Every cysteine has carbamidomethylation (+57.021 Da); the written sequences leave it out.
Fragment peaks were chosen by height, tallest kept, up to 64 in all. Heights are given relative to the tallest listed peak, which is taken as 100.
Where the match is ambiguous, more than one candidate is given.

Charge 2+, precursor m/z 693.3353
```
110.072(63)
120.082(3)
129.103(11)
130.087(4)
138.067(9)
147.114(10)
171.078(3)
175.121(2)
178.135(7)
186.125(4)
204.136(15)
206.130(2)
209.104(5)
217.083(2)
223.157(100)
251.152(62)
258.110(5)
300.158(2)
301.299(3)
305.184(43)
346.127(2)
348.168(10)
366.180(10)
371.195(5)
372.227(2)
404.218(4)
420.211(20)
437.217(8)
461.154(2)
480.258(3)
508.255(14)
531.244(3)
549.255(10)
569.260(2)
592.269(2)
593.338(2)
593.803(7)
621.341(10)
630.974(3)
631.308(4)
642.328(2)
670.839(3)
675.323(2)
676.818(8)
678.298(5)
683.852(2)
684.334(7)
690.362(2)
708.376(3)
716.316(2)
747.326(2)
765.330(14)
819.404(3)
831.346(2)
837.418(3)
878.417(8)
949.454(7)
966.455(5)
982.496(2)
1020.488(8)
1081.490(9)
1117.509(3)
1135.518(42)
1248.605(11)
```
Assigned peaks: 110.072 [immonium H]; 129.103 [y1-H2O]; 130.087 [y1-NH3]; 147.114 [y1]; 186.125 [y2-H2O]; 204.136 [y2]; 217.083 [internal-SE]; 223.157 [a2]; 251.152 [b2]; 258.110 [internal-DAA]; 300.158 [internal-IDA]; 305.184 [y3]; 346.127 [internal-SEE]; 348.168 [b3-H2O]; 366.180 [b3]; 371.195 [internal-IDAA]; 420.211 [y4]; 437.217 [b4]; 461.154 [internal-SEEN[Deamidated]]; 480.258 [a5]; 508.255 [b5]; 531.244 [y5-H2O]; 549.255 [y5]; 621.341 [b6]; 678.298 [y6]; 684.334 [precursor-H2O++]; 690.362 [b7-H2O]; 708.376 [b7]; 747.326 [y7-H2O]; 765.330 [y7]; 819.404 [b8-H2O]; 837.418 [b8]; 878.417 [y8]; 949.454 [y9]; 966.455 [b9]; 1020.488 [y10]; 1081.490 [b10]; 1117.509 [y11-H2O]; 1135.518 [y11]; 1248.605 [y12]
Ranked matches:
1. HIDAALSEEN[Deamidated]TGK: 99%
Modified residues: deamidation on N10
Elemental formula: C57H92N16O24
Calculated mass: 1384.6470 Da
Precursor error: +6.5 ppm
Matched intensity: 87%
Bonds covered: 12 of 12
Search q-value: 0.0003
Protein match: Interstitial collagenase (MMP1, P03956)
Stretches of unproven order: none

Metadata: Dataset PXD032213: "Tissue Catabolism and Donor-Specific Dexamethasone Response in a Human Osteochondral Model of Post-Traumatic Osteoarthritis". Species: Homo sapiens. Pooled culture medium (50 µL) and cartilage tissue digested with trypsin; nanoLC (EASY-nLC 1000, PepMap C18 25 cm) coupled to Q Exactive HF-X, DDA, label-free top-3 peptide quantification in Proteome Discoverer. Experimental condition: material: explant culture medium; clinical group: normal (Collins grade 0-1); treatment: mechanical injury + TNF-alpha/IL-6/sIL-6R; dose: 60% strain impact; 25 ng/mL TNF-alpha + 50 ng/mL IL-6 + 250 ng/mL sIL-6R; time: pooled medium days 3-21; medium: low-glucose phenol red-free DMEM. The protease here was trypsin. Precursors were fragmented using HCD; instrument: Q Exactive HF-X.